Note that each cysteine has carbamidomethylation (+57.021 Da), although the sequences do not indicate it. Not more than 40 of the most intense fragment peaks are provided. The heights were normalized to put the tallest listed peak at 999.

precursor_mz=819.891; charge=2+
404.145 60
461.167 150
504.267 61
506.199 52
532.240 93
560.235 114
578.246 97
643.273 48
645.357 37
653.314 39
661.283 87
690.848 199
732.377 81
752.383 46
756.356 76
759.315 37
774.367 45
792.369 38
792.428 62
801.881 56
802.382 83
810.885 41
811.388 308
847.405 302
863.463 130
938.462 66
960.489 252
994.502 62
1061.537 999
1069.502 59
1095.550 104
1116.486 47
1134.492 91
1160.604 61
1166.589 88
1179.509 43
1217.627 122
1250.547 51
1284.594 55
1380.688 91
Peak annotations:
m/z 504.267: y4
m/z 732.377: y6 +DI
m/z 847.405: y7 +D
m/z 960.489: y8 +L
m/z 1061.537: y9 +T
m/z 1160.604: y10 +V
m/z 1217.627: y11 +G
m/z 1380.688: y12 +Y
m/z 690.848: y12^2
m/z 578.246: b5
m/z 1250.547: b11
m/z 404.145: b3-H2O
m/z 461.167: b4-H2O
m/z 560.235: b5-H2O
m/z 661.283: b6-H2O
m/z 774.367: b7-H2O
m/z 810.885: p-H2O^2
Top hit: EEYGVTLDDIDLEK (99%)
Elemental formula: C71H111N15O29; Monoisotopic mass: 1637.7672 Da; Intensity explained: 62%; Cleavages seen: 9 of 13; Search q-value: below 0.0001; Observed mass: 1637.767 Da; Residues whose order the peaks leave open: D9-I10, L12-K14

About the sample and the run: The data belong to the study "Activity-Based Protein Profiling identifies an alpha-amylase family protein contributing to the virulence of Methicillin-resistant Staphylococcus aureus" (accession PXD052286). This one is from Staphylococcus aureus. The sample: strain: USA300 JE2; material: cells; medium: tryptic soy agar with 100 mM MgCl2; time: 24 h growth; extract: streptavidin enrichment of probe-labelled proteins. Digestion enzyme: trypsin. The mass spectrometer used was LTQ Orbitrap, with CID as the fragmentation method.